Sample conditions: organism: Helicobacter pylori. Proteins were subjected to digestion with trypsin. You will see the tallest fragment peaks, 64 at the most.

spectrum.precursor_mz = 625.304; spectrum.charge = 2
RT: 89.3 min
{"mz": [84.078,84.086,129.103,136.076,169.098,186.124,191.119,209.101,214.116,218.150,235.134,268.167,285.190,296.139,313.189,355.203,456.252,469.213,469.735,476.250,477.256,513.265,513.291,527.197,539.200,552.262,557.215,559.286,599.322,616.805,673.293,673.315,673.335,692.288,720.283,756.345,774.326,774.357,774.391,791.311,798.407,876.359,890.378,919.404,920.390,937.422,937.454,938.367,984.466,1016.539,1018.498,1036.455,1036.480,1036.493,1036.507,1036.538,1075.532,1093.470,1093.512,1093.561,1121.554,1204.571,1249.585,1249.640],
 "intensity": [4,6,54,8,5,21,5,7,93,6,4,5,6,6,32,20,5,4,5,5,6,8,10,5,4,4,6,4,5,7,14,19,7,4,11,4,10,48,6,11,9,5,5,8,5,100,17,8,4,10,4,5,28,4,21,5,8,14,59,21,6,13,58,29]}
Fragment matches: 129.10 -> a1, 136.08 -> imm(Y), 186.12 -> a2, 214.12 -> b2, 218.15 -> y2, 285.19 -> a3, 313.19 -> b3, 355.20 -> y3, 456.25 -> y4, 469.21 -> y8^2, 476.25 -> b4, 559.29 -> b5-18, 673.32 -> y6, 756.35 -> y7-18, 774.36 -> y7, 919.40 -> y8-18, 920.39 -> y8-17, 937.42 -> y8, 1036.49 -> y9, 1093.51 -> y10
Call: [Carbamidomethyl]-VGVYTC[Carbamidomethyl]GTHAK, fairly confident
Modified residues: carbamidomethylation on the N-terminus and carbamidomethylation on C6
Molecular formula: C53H84N16O17S
Calculated monoisotopic mass: 1248.5921 Da